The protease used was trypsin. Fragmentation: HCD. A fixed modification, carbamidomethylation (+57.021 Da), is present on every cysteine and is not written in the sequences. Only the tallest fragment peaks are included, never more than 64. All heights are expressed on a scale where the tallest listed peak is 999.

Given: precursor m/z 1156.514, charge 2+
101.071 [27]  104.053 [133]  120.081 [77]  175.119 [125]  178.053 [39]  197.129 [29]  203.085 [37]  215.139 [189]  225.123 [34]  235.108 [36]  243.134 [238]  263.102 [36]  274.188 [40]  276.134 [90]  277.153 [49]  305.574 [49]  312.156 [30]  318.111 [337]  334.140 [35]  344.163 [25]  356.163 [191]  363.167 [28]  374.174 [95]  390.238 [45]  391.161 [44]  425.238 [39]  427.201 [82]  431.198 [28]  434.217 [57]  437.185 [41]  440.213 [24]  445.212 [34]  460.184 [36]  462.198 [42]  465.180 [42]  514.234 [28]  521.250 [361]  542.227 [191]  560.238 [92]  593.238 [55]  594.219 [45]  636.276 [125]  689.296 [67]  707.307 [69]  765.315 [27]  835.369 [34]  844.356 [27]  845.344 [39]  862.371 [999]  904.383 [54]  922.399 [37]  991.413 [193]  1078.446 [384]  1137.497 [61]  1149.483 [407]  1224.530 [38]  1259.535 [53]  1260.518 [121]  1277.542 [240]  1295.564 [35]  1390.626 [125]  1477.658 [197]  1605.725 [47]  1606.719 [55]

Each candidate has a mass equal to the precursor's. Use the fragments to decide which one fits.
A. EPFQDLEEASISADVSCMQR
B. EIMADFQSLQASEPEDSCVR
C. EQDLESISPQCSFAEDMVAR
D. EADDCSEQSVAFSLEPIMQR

EIMADFQSLQASEPEDSCVR, choice B. Counting the matched b and y ions gives 4 for A, 21 for B, 2 for C and 2 for D.

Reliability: very high, 99%
Annotation: 175.119 -> y1, 274.188 -> y2, 434.217 -> y3, 521.250 -> y4, 636.276 -> y5, 765.315 -> y6, 862.371 -> y7, 991.413 -> y8, 1078.446 -> y9, 1149.483 -> y10, 1277.542 -> y11, 1390.626 -> y12, 1477.658 -> y13, 1605.725 -> y14, 243.134 -> b2, 374.174 -> b3, 445.212 -> b4, 560.238 -> b5, 707.307 -> b6, 835.369 -> b7, 922.399 -> b8, 844.356 -> y7-H2O, 845.344 -> y7-NH3, 1259.535 -> y11-H2O, 1260.518 -> y11-NH3, 225.123 -> b2-H2O, 356.163 -> b3-H2O, 427.201 -> b4-H2O, 542.227 -> b5-H2O, 689.296 -> b6-H2O, 904.383 -> b8-H2O, 215.139 -> a2, 203.085 -> internal MA, 235.108 -> internal DF-CO, 263.102 -> internal DF, 276.134 -> internal FQ, 318.111 -> internal MAD, 334.140 -> internal ADF, 363.167 -> internal FQS, 391.161 -> internal DFQ, 431.198 -> internal IMAD, 462.198 -> internal ADFQ, 465.180 -> internal MADF, 101.071 -> immonium Q, 104.053 -> immonium M, 120.081 -> immonium F, 1606.719 -> y14 13C